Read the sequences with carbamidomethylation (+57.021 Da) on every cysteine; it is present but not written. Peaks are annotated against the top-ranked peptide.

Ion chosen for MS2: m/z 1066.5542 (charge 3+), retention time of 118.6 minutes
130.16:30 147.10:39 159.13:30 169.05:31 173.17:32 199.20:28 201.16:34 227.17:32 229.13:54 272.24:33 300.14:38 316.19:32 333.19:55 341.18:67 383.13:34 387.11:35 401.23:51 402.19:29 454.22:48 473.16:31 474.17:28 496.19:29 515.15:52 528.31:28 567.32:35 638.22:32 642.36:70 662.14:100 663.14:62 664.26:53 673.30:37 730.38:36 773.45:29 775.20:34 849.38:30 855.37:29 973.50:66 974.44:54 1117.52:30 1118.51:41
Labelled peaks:
147.10  y1+ +K
333.19  y2+ +W
642.36  y5+ +PVI
973.50  y8+ +PFS
1117.52  y10+ +GS
229.13  b2+ +VE
300.14  b3+ +A
401.23  b4+ +T
849.38  b16++
130.16  y1-NH3+
528.31  y4-NH3+
383.13  b4-H2O+
201.16  a2+
272.24  a3+
159.13  imm. W
Candidate peptides:
* VEATPQDIIAWTEGNALVATGSPFSPVIWK 90%
Formula: C148H225N35O44
Calculated monoisotopic mass: 3196.6445 Da
Bond coverage: 9 of 29
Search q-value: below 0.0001
Observed mass: 3196.641 Da

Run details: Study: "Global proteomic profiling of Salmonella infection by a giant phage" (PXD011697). In terms of species, the sample is from Salmonella phage SPN3US. Experimental condition: material: cells; medium: M9CA medium with glucose. Peptides were produced with trypsin as the protease. Acquired on Orbitrap Fusion Lumos. Fragment tolerance: 0.5 m/z.